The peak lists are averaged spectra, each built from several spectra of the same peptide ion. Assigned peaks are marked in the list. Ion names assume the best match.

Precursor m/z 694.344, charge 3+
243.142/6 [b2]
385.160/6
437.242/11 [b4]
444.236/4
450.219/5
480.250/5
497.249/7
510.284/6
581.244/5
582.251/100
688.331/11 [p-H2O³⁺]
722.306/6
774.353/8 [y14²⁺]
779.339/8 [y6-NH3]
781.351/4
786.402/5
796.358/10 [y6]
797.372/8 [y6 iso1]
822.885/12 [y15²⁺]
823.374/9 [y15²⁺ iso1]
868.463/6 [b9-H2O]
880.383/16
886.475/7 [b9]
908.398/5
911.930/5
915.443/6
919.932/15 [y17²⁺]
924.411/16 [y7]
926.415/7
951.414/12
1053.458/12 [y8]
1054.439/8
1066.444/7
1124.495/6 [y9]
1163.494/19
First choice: NKPPPPPGTAAEQEEEVYK - highly likely
Molecular formula: C92H141N23O32 | Theoretical neutral mass: 2080.0113 Da

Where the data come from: organism=Zea mays. These are CID spectra.